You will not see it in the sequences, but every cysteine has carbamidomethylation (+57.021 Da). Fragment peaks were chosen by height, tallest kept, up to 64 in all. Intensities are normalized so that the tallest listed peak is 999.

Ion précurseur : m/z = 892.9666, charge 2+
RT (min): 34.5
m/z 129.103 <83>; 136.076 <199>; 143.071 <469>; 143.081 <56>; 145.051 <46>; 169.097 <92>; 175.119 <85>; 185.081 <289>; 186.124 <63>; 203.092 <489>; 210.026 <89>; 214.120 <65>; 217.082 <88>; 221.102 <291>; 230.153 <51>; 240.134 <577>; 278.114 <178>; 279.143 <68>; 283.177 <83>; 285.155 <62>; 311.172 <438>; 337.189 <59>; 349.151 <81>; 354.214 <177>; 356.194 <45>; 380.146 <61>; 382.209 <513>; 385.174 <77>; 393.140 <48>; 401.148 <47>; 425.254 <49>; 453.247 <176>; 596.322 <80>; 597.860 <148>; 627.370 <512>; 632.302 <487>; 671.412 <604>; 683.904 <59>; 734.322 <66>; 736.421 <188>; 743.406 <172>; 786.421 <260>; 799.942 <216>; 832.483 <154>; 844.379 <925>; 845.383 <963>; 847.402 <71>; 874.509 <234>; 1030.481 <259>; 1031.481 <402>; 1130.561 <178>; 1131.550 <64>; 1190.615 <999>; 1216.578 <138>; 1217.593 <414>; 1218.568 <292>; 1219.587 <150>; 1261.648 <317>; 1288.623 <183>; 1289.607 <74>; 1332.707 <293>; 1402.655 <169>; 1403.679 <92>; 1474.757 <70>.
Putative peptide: AAAPAAAAPVFAAGDRTEK
Match probability: 0.90
Could also be: none in contention
Mods: none
Elemental formula: C78H125N23O25
Mass error: -1.7 ppm
Explained intensity: 30%
Backbone bonds with an ion: 7 of 18
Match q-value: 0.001
Measured neutral mass: 1783.919 Da
Stretches of unproven order: P9-K19
Annotated peaks: {"1190.615": "y11", "1261.648": "y12", "1332.707": "y13", "1474.757": "y15", "786.421": "y16^2", "143.081": "b2", "214.120": "b3", "311.172": "b4", "382.209": "b5", "453.247": "b6", "129.103": "y1-H2O", "186.124": "a3", "283.177": "a4", "354.214": "a5", "425.254": "a6", "240.134": "int AAP", "285.155": "int AAAA"}

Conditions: Proteolytic enzyme: trypsin. Spectra were acquired by HCD fragmentation; the instrument was Q Exactive HF.